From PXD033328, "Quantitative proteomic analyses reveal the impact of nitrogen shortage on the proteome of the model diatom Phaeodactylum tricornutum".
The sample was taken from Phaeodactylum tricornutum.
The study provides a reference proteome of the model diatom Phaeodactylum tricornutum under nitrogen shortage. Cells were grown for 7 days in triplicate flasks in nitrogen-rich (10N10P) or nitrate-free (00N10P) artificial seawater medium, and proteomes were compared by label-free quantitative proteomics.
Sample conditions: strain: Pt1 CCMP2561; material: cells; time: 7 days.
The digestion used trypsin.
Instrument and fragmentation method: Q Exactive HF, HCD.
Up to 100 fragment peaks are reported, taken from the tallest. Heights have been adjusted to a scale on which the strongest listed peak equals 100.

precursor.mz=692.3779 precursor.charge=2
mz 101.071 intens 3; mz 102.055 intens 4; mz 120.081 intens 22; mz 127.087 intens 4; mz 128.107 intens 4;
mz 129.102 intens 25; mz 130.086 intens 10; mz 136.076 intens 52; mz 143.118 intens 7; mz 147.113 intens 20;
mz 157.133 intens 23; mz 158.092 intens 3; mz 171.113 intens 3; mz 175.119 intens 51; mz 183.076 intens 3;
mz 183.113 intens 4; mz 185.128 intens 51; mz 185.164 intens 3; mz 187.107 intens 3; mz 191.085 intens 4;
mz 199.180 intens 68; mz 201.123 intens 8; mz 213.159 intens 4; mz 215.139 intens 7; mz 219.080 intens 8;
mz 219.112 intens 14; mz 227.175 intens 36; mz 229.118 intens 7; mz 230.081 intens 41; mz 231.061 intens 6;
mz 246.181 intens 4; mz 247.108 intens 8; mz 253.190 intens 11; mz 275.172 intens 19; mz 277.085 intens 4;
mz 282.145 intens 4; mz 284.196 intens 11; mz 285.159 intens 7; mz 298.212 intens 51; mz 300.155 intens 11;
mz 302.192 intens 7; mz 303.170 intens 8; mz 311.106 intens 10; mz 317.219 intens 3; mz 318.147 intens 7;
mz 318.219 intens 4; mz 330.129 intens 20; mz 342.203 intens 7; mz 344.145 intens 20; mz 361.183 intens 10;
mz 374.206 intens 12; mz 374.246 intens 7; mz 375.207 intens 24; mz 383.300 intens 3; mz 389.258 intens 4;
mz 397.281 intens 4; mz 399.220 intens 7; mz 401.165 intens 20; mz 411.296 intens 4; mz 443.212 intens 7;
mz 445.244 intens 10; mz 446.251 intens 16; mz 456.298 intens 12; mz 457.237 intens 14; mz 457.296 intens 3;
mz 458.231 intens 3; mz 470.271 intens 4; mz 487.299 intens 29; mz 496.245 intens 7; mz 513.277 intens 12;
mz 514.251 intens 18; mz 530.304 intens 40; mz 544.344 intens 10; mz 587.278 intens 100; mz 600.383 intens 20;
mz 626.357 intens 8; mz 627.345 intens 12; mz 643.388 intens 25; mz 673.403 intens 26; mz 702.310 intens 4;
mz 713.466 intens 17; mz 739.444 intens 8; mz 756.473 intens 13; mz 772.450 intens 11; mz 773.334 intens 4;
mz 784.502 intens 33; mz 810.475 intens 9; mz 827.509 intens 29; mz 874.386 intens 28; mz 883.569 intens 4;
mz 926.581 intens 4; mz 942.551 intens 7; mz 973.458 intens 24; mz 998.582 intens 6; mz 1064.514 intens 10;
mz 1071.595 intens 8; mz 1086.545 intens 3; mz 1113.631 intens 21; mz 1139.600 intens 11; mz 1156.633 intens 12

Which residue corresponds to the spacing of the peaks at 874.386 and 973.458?
The gap comes to 99.072. The residue that fits is valine (V), residue mass 99.068.

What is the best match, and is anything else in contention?
ALLLVTADPEADR
Estimated confidence: 99%

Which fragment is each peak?
102.06 [immonium E], 157.13 [a2], 158.09 [y1-NH3], 175.12 [y1], 185.13 [b2], 298.21 [b3], 361.18 [y3], 383.30 [a4], 411.30 [b4], 587.28 [y5], 702.31 [y6], 874.39 [y8], 973.46 [y9], 1086.55 [y10]

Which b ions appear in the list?
b2, b3 and b4.

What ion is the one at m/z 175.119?
You are looking at y1 at m/z 175.119, which corresponds to the last residue (R), charge 1+.

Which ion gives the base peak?
The peak at m/z 587.278 is assigned to y5, which represents the last 5 residues (PEADR), charge 1+.